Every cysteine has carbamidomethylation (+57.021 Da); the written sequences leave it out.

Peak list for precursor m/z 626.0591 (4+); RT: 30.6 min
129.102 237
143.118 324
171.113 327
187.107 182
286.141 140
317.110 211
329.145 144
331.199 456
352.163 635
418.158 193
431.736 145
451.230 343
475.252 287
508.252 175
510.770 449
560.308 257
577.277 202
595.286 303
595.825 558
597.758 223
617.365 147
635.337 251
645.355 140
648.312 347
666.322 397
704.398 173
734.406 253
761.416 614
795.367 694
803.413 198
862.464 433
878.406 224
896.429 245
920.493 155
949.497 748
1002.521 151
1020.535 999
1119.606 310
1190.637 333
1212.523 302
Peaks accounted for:
  129.102 y1-18
  143.118 VA-28 internal
  171.113 VA internal
  187.107 a2
  286.141 DVA internal
  317.110 SND internal
  329.145 NDV internal
  331.199 y3
  352.163 b3
  418.158 TSND internal
  431.736 y9^2+
  451.230 b4
  475.252 y10^2+
  508.252 b5
  510.770 y11^2+
  560.308 y12^2+
  577.277 b6-18
  595.286 b6
  595.825 y13^2+
  597.758 b12-18^2+
  617.365 y6
  645.355 y14^2+
  648.312 b7-18
  666.322 b7
  704.398 y7
  761.416 y8
  795.367 b8
  803.413 y17^2+
  862.464 y9
  878.406 b9-18
  949.497 y10
  1002.521 y11-18
  1020.535 y11
  1119.606 y12
  1190.637 y13
  1212.523 b12
Interpretation: DVHVGSAETSNDVAVASTGSGTKPSK - confident, 99%
Share of listed intensity explained: 93%; Cleavages seen: 17 of 25; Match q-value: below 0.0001; Protein's organism: Toxoplasma gondii; Measured neutral mass: 2500.207 Da; Order not shown by the fragments: D1-H3, S10-D12, G21-K23, P24-K26

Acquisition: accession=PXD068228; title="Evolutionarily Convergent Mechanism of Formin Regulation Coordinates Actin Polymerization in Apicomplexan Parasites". The origin of the sample is Toxoplasma gondii ME49. Protein cleavage by trypsin. MS used: Orbitrap Eclipse.